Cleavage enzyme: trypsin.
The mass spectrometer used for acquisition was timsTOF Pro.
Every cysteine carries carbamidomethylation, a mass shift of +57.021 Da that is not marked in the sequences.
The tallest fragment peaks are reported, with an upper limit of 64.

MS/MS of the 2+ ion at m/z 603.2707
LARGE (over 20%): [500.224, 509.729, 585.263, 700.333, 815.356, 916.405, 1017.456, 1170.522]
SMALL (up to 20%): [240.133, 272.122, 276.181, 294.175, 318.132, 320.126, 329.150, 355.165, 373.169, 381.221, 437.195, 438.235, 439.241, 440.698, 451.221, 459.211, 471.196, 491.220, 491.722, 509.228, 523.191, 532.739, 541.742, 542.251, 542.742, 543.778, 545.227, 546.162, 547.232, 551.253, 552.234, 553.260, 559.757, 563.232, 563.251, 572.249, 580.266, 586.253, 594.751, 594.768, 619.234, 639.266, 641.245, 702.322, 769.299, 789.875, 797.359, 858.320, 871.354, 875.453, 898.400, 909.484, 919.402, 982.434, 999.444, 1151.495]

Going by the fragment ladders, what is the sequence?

Precursor m/z 603.2707, charge 2+, neutral mass 1204.527 Da.

y series, reading in from the C-terminus, initial value water plus a proton (19.018):
y2 294.175: +275.157 = a gap that could be F + K
y3 381.221: +87.046 = S
y4 438.235: +57.014 = G
y5 553.260: +115.025 = D
y6 700.333: +147.073 = F
y7 815.356: +115.023 = D
y8 916.405: +101.049 = T
y9 1017.456: +101.051 = T
Whole peptide (MH+) minus the last y ion: 188.08 = a gap that could be G + M, or S + T

Together the steps give {188.08}TTDFDGS{275.157}, with each open stretch written as its mass.

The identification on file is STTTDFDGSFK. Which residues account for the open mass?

Gap 188.08 -> ST (188.080)
Gap 275.157 -> FK (275.163)
Peptide mass: 1204.525 Da (calculated).

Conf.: 99%
Peak annotations: [(294.175, "y2"), (381.221, "y3"), (438.235, "y4"), (553.260, "y5"), (700.333, "y6"), (815.356, "y7"), (916.405, "y8"), (1017.456, "y9"), (509.228, "y9^2"), (559.757, "y10^2"), (797.359, "y7-18"), (898.400, "y8-18"), (999.444, "y9-18"), (500.224, "y9-18^2"), (272.122, "b3-18"), (373.169, "b4-18"), (594.751, "precursor-17^2"), (318.132, "internal TTD"), (320.126, "internal FDG")]